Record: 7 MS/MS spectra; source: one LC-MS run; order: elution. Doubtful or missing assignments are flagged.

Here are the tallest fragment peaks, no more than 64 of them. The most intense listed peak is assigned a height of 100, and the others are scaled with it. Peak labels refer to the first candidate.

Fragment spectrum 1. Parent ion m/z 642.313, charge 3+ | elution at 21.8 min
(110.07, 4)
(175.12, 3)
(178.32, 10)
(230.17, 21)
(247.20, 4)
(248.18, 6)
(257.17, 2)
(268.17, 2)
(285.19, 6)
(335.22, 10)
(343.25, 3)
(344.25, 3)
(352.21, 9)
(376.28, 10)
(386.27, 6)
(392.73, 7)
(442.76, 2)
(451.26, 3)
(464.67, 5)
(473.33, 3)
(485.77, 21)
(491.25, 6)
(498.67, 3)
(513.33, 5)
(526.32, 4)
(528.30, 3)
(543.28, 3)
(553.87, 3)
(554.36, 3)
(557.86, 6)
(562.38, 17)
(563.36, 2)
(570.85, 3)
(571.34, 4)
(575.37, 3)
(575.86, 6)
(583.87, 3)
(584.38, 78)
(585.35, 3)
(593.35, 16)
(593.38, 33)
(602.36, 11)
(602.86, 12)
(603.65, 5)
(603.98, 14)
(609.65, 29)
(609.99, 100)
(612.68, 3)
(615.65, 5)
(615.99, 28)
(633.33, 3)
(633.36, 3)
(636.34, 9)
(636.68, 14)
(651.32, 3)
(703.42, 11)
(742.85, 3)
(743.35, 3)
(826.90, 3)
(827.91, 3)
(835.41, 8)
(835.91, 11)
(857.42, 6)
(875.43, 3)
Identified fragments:
376.28 → y1 +K(tmt)
513.33 → y2 +H
257.17 → y2(2+)
335.22 → y3(2+) +R
392.73 → y4(2+) +D
485.77 → y6(2+) +GE
543.28 → y7(2+) +N(deam)
651.32 → y9(2+) +SE
343.25 → b1 +(tmt)-L
742.85 → y11-H3PO4(2+)
526.32 → b3-H3PO4
857.42 → b6-H3PO4
609.65 → p-H3PO4(3+)
110.07 → imm(H)
230.17 → whole tag
743.35 → y11-H3PO4(2+) iso1
Putative IDs:
1) (tmt)-LNS(ph)SEN(deam)GEDRHK(tmt) | 80%

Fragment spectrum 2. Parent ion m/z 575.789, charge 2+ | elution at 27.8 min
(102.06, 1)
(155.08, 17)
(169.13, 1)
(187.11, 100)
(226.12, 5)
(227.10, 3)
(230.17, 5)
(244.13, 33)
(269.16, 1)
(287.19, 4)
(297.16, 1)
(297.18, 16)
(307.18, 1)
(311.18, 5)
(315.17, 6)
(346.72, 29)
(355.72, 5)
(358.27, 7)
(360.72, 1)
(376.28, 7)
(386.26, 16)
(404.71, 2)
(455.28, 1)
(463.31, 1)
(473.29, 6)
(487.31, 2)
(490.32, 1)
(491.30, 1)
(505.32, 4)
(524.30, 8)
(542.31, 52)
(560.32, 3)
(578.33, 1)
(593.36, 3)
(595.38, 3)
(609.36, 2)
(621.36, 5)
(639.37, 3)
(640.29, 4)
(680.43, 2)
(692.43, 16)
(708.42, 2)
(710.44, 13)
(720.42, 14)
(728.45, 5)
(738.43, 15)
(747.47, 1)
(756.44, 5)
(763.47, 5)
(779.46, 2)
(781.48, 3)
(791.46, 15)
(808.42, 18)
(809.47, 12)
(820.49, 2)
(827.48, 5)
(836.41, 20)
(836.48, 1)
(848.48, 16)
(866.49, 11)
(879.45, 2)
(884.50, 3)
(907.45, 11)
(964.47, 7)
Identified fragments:
187.11 → y2 +PA
244.13 → y3 +G
315.17 → y4 +A
287.19 → b1 +(tmt)-G
386.26 → b2 +V
473.29 → b3 +S
640.29 → b4 +S(ph)
836.41 → b6 +PV
907.45 → b7 +A
964.47 → b8 +G
226.12 → y3-H2O
297.16 → y4-H2O
455.28 → b3-H2O
542.31 → b4-H3PO4
639.37 → b5-H3PO4
738.43 → b6-H3PO4
809.47 → b7-H3PO4
866.49 → b8-H3PO4
358.27 → a2
808.42 → a6
879.45 → a7
155.08 → int. GP
230.17 → whole tag
Putative IDs:
1) (tmt)-GVSS(ph)PVAGPA | 99%
Bonds covered: 7 of 9
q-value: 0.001

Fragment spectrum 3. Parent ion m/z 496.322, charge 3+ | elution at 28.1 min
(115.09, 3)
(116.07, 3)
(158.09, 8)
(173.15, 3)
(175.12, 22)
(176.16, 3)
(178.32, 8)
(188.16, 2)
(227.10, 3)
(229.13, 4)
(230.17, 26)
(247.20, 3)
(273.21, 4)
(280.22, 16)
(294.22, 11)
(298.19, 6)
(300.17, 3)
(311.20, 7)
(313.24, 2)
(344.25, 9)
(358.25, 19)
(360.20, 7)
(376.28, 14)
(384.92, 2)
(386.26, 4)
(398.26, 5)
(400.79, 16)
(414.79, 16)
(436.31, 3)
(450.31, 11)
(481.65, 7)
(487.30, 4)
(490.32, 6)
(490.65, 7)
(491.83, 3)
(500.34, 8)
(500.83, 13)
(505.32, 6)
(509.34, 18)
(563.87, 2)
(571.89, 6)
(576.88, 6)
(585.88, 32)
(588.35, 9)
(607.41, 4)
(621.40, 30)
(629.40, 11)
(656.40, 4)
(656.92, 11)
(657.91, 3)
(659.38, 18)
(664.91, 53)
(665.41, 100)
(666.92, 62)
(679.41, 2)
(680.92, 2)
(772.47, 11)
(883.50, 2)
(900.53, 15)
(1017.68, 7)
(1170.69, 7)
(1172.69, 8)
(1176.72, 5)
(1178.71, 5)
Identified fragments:
175.12 → y1 +R
487.30 → y4 +K(ac)AA
588.35 → y5 +T
659.38 → y6 +A
772.47 → y7 +L
900.53 → y8 +Q
294.22 → b1(2+) +(tmt)-K(tmt)
358.25 → b2(2+) +Q
414.79 → b3(2+) +L
450.31 → b4(2+) +A
500.83 → b5(2+) +T
585.88 → b6(2+) +K(ac)
621.40 → b7(2+) +A
656.92 → b8(2+) +A
158.09 → y1-NH3
229.13 → y2-NH3
300.17 → y3-NH3
883.50 → y8-NH3
491.83 → b5-H2O(2+)
576.88 → b6-H2O(2+)
490.32 → p-H2O(3+)
490.65 → p-NH3(3+)
230.17 → whole tag
Putative IDs:
1) (tmt)-K(tmt)QLATK(ac)AAR | 90%
Bonds covered: 8 of 8

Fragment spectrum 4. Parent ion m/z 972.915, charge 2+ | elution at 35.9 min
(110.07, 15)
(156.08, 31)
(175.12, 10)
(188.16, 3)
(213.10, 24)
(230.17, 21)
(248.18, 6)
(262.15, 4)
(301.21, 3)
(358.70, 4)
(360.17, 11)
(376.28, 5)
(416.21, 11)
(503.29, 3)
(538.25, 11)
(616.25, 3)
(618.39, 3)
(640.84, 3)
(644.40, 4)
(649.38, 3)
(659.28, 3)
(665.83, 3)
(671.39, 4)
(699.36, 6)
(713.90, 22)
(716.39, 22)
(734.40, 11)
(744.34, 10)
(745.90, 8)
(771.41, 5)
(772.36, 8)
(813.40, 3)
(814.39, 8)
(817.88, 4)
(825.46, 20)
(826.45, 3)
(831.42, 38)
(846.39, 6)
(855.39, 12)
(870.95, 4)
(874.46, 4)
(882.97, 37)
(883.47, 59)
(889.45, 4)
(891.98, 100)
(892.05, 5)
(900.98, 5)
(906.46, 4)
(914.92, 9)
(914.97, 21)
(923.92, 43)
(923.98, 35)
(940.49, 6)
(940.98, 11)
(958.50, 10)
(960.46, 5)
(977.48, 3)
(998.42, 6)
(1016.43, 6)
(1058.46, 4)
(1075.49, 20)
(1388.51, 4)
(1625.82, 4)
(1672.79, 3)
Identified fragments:
156.08 → y1 +H
213.10 → y2 +G
360.17 → y3 +F
301.21 → b1 +(tmt)-A
716.39 → b5
831.42 → b6 +D
960.46 → b7 +E
1075.49 → b8 +D
538.25 → b8(2+)
659.28 → y6-H3PO4
772.36 → y7-H3PO4
1016.43 → y9-H3PO4
699.36 → b5-NH3
813.40 → b6-H2O
814.39 → b6-NH3
1058.46 → b8-NH3
744.34 → b12-H3PO4(2+)
817.88 → b13-H3PO4(2+)
846.39 → b14-H3PO4(2+)
923.92 → p-H3PO4(2+)
110.07 → imm(H)
230.17 → whole tag
Putative IDs:
1) (tmt)-ASRGDDEDIS(ph)TEFGH | 65%
2) (tmt)-ASRGDDEDIST(ph)EFGH | 35%
These differ only in where the modification sits.

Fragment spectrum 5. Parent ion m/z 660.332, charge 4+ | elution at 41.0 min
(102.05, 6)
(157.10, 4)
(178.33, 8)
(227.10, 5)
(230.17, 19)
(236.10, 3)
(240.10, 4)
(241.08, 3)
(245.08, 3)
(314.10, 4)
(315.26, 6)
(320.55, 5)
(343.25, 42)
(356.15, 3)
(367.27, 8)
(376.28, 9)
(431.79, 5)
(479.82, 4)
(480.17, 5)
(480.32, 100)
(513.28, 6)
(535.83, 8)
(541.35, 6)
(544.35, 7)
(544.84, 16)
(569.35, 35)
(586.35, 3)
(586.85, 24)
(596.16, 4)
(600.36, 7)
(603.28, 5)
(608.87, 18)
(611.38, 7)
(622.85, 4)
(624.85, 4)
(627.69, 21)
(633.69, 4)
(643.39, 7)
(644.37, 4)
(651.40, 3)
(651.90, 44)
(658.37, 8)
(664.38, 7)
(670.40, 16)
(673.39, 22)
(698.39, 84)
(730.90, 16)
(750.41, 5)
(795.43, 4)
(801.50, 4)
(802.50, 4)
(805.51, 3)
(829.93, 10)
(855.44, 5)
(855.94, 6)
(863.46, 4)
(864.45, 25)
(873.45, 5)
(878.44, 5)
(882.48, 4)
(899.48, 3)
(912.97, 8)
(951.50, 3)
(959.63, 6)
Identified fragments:
376.28 → y1 +K(tmt)
367.27 → y2(2+) +K(tmt)
431.79 → y3(2+) +E
959.63 → y4 +P
480.32 → y4(2+)
320.55 → y4(3+)
544.35 → y5(2+) +Q
608.87 → y6(2+) +Q(deam)
673.39 → y7(2+) +E
730.90 → y8(2+) +D
795.43 → y9(2+) +E
343.25 → b1 +(tmt)-L
569.35 → b3 +PE
698.39 → b4 +E
882.48 → b6 +PS
535.83 → y5-NH3(2+)
600.36 → y6-NH3(2+)
664.38 → y7-H2O(2+)
829.93 → y10-H3PO4(2+)
873.45 → y11-H3PO4(2+)
951.50 → b7-H3PO4
315.26 → a1
541.35 → a3
670.40 → a4
227.10 → int. PE
245.08 → int. ED
356.15 → int. PEE
596.16 → int. PSS(ph)ED
102.05 → imm(E)
230.17 → whole tag
Putative IDs:
1) (tmt)-LPEEPSS(ph)EDEQ(deam)QPEK(tmt)K(tmt) | 50%
2) (tmt)-LPEEPSS(ph)EDEQQ(deam)PEK(tmt)K(tmt) | 40%

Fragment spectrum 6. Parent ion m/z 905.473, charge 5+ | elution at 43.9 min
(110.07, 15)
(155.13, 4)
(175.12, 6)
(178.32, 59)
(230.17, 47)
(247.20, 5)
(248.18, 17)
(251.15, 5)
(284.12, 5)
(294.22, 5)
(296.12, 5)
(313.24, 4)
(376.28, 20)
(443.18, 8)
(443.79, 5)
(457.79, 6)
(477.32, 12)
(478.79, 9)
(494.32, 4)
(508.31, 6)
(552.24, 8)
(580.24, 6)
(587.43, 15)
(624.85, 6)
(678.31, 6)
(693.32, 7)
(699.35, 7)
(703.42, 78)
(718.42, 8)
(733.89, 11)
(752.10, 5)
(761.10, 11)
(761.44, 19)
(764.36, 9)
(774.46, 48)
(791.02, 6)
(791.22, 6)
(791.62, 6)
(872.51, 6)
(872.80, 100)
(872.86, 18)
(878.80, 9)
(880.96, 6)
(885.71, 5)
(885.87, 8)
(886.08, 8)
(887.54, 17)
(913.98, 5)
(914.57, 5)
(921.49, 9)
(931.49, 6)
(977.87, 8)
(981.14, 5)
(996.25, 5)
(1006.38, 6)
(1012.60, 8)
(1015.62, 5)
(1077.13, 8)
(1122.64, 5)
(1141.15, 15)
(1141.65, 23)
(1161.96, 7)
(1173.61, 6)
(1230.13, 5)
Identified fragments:
376.28 → y1 +K(tmt)
477.32 → y2 +T
703.42 → y4 +PE
774.46 → y5 +A
887.54 → y6 +L
733.89 → y11(2+)
587.43 → b1 +(tmt)-K(tmt)
294.22 → b1(2+)
914.57 → b4 +PTE
457.79 → b4(2+)
1015.62 → b5 +T
508.31 → b5(2+)
1012.60 → b12(2+)
1141.15 → b14(2+) +QE
761.10 → b14(3+)
284.12 → int. EPG
443.18 → int. PSEE
580.24 → int. PSEEH
693.32 → int. PSEEHL
110.07 → imm(H)
230.17 → whole tag
761.44 → b14(3+) iso1
1141.65 → b14(2+) iso1
Putative IDs:
1) (tmt)-K(tmt)PTETPPVK(tmt)ETQQEPGEES(ph)PVPSEEHLAPETK(tmt) with an M+1 precursor | 65%
2) (tmt)-K(tmt)PTETPPVK(tmt)ETQQ(deam)EPGEES(ph)PVPSEEHLAPETK(tmt) | 15%
The 1 Da shift has two readings: isotope or deamidation.

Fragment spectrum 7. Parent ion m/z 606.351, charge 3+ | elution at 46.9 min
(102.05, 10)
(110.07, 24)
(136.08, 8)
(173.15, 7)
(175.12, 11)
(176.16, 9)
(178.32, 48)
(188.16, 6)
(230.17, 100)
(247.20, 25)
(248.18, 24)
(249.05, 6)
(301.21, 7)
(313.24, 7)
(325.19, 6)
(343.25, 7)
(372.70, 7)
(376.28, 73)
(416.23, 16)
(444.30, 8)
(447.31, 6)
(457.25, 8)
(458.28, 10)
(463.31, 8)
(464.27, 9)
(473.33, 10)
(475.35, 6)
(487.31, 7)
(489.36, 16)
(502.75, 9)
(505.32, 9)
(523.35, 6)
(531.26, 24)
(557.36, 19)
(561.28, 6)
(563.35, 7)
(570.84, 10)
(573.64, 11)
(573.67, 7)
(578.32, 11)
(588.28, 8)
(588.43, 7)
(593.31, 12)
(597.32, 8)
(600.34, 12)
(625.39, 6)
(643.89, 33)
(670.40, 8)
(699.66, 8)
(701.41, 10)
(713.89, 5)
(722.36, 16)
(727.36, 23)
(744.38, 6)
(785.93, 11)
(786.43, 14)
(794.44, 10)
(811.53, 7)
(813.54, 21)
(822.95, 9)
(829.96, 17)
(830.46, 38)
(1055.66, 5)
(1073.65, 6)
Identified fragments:
376.28 → y1 +K(tmt)
489.36 → y2 +I
588.43 → y3 +V
813.54 → y5 +PQ
1073.65 → y7 +P(ox)F
643.89 → y9(2+) +GR
701.41 → y10(2+) +D
301.21 → b1 +(tmt)-A
416.23 → b2 +D
531.26 → b3 +D
588.28 → b4 +G
744.38 → b5 +R
372.70 → b5(2+)
502.75 → b7(2+) +P(ox)F
727.36 → b5-NH3
600.34 → p-H2O(3+)
325.19 → int. PQV
230.17 → whole tag
Putative IDs:
1) (tmt)-ADDGRP(ox)FPQVIK(tmt) | 75%

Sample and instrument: The sample was prepared from Mus musculus. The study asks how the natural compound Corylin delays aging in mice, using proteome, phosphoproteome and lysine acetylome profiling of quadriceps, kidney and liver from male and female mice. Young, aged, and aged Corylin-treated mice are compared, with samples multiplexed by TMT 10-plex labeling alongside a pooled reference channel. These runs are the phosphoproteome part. Protein digestion was performed with trypsin. Analysis was carried out on Orbitrap Fusion Lumos.